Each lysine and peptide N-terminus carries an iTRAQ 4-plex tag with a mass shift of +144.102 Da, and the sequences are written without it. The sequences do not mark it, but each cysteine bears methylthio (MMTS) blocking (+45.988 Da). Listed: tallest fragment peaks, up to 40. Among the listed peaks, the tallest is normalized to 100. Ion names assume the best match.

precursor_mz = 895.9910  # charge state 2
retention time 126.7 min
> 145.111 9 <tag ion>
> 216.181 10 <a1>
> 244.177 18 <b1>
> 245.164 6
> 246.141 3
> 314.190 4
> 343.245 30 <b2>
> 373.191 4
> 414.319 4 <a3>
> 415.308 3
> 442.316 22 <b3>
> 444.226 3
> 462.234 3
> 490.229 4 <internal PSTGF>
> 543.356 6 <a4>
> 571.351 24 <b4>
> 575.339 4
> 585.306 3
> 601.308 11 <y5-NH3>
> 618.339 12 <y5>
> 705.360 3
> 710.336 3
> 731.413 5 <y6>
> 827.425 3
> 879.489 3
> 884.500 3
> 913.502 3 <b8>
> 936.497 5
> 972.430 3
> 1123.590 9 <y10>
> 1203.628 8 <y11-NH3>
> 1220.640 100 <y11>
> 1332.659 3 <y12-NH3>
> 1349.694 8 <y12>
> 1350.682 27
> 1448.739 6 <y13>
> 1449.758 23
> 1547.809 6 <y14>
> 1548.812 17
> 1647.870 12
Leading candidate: VVVEPSTGFLPFQAR (almost certain)
PTMs: only the fixed ones
Calculated monoisotopic mass: 1789.9849 Da
Explained intensity: 69%
Cleavages seen: 8 of 14
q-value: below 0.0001
Protein match: Succinate--CoA ligase [ADP-forming] subunit beta (sucC, B5EMG2)
Protein positions: 147-161
Protein's organism: Acidithiobacillus ferrooxidans
Measured neutral mass: 1789.967 Da
Residues whose order the peaks leave open: S6-G8, P11-R15

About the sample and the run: The sample comes from Acidithiobacillus ferrooxidans ATCC 53993. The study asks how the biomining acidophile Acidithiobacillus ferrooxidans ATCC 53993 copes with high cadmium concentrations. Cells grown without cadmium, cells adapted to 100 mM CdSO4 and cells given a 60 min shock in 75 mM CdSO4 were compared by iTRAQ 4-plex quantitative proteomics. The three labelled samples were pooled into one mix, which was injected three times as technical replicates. Conditions of this sample: strain: ATCC 53993; material: cells; itraq mix: control (114), adapted to 100 mM CdSO4 (115), 60 min shock in 75 mM CdSO4 (116). Digestion: trypsin. Spectra from TripleTOF 5600.